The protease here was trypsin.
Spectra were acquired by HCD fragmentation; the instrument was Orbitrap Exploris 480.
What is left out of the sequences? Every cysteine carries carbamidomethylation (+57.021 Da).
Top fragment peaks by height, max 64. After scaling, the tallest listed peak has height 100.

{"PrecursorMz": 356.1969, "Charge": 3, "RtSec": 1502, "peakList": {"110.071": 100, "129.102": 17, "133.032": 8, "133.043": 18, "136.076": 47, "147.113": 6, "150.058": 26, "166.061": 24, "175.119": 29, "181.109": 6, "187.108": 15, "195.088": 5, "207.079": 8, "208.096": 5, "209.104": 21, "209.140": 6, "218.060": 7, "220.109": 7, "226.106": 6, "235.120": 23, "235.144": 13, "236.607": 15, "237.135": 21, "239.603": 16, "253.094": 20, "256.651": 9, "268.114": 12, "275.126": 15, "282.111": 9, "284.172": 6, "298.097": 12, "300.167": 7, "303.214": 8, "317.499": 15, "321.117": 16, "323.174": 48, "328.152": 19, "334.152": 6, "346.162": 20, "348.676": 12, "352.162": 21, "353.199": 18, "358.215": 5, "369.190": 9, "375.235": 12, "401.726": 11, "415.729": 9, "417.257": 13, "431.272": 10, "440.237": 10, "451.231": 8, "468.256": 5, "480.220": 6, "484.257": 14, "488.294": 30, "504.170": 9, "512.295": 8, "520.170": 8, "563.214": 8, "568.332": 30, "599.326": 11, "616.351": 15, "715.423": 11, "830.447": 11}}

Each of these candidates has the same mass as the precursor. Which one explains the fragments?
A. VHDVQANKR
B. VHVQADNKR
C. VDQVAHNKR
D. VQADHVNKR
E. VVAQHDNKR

Chosen: A (VHDVQANKR). The number of matched b and y ions is 13 for A, 7 for B, 4 for C, 4 for D and 4 for E.

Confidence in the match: 0.99
Peak labels: 110.07: immonium H, 175.12: y1, 209.14: a2, 237.14: b2, 300.17: y5-NH3 2+, 303.21: y2, 323.17: y8 3+, 334.15: b3-H2O, 352.16: b3, 358.22: y6 2+, 415.73: y7 2+, 417.26: y3, 451.23: b4, 480.22: int(HDVQ), 484.26: y8 2+, 488.29: y4, 599.33: y5-NH3, 616.35: y5, 715.42: y6, 830.45: y7